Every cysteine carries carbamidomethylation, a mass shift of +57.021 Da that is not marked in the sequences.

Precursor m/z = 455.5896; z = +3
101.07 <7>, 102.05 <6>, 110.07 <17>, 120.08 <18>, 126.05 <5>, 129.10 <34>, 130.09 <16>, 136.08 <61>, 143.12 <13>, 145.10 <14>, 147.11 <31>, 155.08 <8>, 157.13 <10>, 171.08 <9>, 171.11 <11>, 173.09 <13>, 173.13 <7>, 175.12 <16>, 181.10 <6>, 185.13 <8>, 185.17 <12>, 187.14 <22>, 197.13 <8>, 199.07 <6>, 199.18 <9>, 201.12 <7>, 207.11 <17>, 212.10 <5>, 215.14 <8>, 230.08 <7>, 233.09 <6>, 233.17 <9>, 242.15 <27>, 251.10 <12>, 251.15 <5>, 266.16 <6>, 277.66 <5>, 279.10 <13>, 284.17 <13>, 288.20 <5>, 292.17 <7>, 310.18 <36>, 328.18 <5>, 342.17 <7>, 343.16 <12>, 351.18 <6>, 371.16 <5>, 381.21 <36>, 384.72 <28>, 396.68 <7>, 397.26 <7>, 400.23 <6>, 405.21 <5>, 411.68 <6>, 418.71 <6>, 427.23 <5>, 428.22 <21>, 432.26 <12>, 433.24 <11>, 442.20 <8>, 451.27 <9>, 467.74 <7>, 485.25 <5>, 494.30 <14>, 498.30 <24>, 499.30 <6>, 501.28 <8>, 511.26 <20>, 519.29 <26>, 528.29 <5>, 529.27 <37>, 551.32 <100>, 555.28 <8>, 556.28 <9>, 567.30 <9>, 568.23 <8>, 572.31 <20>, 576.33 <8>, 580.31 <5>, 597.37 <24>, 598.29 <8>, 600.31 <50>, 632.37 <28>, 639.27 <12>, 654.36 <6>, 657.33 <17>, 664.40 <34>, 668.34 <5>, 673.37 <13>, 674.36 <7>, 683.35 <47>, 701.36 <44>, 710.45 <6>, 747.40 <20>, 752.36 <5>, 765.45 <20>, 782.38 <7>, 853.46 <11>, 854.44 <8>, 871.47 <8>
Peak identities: y(1) +K (147.11); y(2) +Y (310.18); y(3) +A (381.21); y(4) +I (494.30); y(5) +G (551.32); y(6) +L (664.40); y(7) +T (765.45); b(4) (428.22); b(5) +T (529.27); b(6) +A (600.31); b(7) +T (701.36); b(7)++ (351.18); b(9) +LG (871.47); y(1)-H2O (129.10); y(1)-NH3 (130.09); y(2)-H2O (292.17); b(5)-H2O (511.26); b(7)-H2O (683.35); b(9)-H2O (853.46); b(9)-NH3 (854.44); b(9)-H2O++ (427.23); b(11)-H2O++ (519.29); a(4) (400.23); a(5) (501.28); a(6) (572.31); a(7) (673.37); int(LG-CO) (143.12); int(TA-CO) (145.10); int(TA-H2O) (155.08); int(IA-CO) (157.13); int(LG) (171.11); int(TA) (173.09); int(IA) (185.13); int(TL-CO) (187.14); int(TL-H2O) (197.13); int(TL) (215.14); int(GIA) (242.15); int(GIAY) (405.21); immonium E (102.05); immonium Y (136.08)
Candidate peptides:
1. ARAETATLGIAYK [confident]
Error: +0.7 ppm
Intensity explained: 60%
Bonds covered: 9 of 12
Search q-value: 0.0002
Residues whose order the peaks leave open: A1-E4

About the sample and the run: Sample source (organism): Vibrio cholerae O1 biovar El Tor str. N16961. Sample details: strain: N16961; material: membrane fraction; fraction: gel band 10. Proteolysis: trypsin. Run on Orbitrap Fusion Lumos.